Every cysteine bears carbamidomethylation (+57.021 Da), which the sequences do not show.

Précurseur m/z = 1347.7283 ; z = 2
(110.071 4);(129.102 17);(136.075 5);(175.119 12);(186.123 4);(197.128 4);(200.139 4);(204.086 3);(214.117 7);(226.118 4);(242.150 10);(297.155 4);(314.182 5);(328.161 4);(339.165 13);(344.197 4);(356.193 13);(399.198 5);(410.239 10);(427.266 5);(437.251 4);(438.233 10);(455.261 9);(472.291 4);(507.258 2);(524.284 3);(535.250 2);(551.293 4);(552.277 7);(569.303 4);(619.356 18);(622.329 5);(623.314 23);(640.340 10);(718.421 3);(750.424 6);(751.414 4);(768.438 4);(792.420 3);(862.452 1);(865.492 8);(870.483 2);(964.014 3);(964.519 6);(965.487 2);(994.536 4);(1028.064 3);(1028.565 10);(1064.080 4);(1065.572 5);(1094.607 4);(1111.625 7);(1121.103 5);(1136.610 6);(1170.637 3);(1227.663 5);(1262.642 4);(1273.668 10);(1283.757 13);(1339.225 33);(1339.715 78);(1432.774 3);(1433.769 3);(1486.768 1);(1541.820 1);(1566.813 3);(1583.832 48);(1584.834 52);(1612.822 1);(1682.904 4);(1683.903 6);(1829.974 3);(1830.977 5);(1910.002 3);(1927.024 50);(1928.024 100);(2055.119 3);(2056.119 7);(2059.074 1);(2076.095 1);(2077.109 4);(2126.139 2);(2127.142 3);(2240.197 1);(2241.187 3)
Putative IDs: {"QLNVNAKPFVPNVHAAEFVPSFLR": "99%"}
Mods: none | Chemical formula: C126H192N34O32 | Monoisotopic mass: 2693.4442 Da | Intensity explained: 87% | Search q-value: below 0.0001 | Measured neutral mass: 2693.442 Da
Labelled peaks: 110.071 is H immonium, 175.119 is y1+, 186.123 is internal NV-CO, 197.128 is internal VP, 200.139 is internal AK, 214.117 is internal NV, 242.150 is b2+, 314.182 is internal NAK, 328.161 is internal NVN, 339.165 is b3-NH3+, 344.197 is internal PFV, 356.193 is b3+, 399.198 is internal NVNA, 410.239 is internal VPNV, 427.266 is a4+, 437.251 is b4-H2O+, 438.233 is b4-NH3+, 455.261 is b4+, 472.291 is internal KPFV, 551.293 is b5-H2O+, 552.277 is b5-NH3+, 569.303 is b5+, 619.356 is y5+, 622.329 is b6-H2O+, 623.314 is b6-NH3+, 640.340 is b6+, 718.421 is y6+, 750.424 is b7-H2O+, 751.414 is b7-NH3+, 768.438 is b7+, 792.420 is y14++, 865.492 is b8+, 964.014 is y17++, 964.519 is y17++ isotope, 994.536 is y8+, 1028.064 is y18++, 1065.572 is y9+, 1094.607 is b10-NH3+, 1111.625 is b10+, 1136.610 is y10+, 1273.668 is y11+, 1339.225 is precursor-NH3++, 1339.715 is precursor-NH3++ isotope, 1486.768 is y13+, 1541.820 is b14-NH3+, 1566.813 is y14-NH3+, 1583.832 is y14+, 1584.834 is y14+ isotope, 1682.904 is y15+, 1683.903 is b16-NH3+, 1829.974 is b17+, 1830.977 is b17+ isotope, 1910.002 is y17-NH3+, 1927.024 is y17+, 1928.024 is y17+ isotope, 2055.119 is y18+, 2056.119 is y18+ isotope, 2059.074 is b19-NH3+, 2076.095 is b19+, 2126.139 is y19+, 2127.142 is y19+ isotope, 2240.197 is y20+, 2241.187 is y20+ isotope

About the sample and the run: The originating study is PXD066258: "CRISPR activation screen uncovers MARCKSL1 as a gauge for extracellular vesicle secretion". The sample analysed here came from Homo sapiens. enzyme=trypsin. For these spectra the fragmentation method was HCD.